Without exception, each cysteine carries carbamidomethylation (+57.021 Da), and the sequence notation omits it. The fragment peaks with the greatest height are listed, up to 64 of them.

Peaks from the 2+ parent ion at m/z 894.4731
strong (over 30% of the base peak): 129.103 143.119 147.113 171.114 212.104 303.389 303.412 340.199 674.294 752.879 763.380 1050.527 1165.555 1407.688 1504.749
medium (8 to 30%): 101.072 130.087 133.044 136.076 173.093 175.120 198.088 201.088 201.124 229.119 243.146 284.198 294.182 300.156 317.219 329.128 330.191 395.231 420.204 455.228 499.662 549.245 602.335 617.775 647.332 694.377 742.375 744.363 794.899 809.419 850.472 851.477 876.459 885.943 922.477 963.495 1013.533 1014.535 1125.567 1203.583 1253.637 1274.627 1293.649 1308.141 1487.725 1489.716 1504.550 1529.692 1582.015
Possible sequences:
1) GILPNKDSSLTIENMR (confidence 99%)
Mass error: +3.9 ppm | Bonds covered: 12 of 15 | Protein match: Probable cytochrome P450 12e1, mitochondrial (Cyp12e1, Q9VGZ0) | Organism: Drosophila melanogaster | Neutral mass: 1786.932 Da | Order not shown by the fragments: G1-I2, T11-I12, N14-M15
Fragment assignments:
175.120  y1+
420.204  y3+
549.245  y4+
763.380  y6+
876.459  y7+
963.495  y8+
1050.527  y9+
1165.555  y10+
1293.649  y11+
647.332  y11++
1407.688  y12+
1504.749  y13+
752.879  y13++
809.419  y14++
171.114  b2+
284.198  b3+
1487.725  y13-NH3+
744.363  y13-NH3++
143.119  a2+
201.124  int SL
212.104  int PN
243.146  int NK
340.199  int PNK
455.228  int PNKD
Further peaks fit a co-eluting peptide: VEAGCQQYGVGLETFK (2+), giving y1+ 147.113, b2+ 229.119, y2+ 294.182, b3+ 300.156, y3+ 395.231, y6+ 694.377, y8+ 850.472, y9+ 1013.533

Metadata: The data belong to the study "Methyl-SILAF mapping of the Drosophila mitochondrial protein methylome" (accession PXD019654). In terms of species, the sample is from Drosophila melanogaster. The protein sample was treated with trypsin for digestion. MS/MS fragmentation: HCD.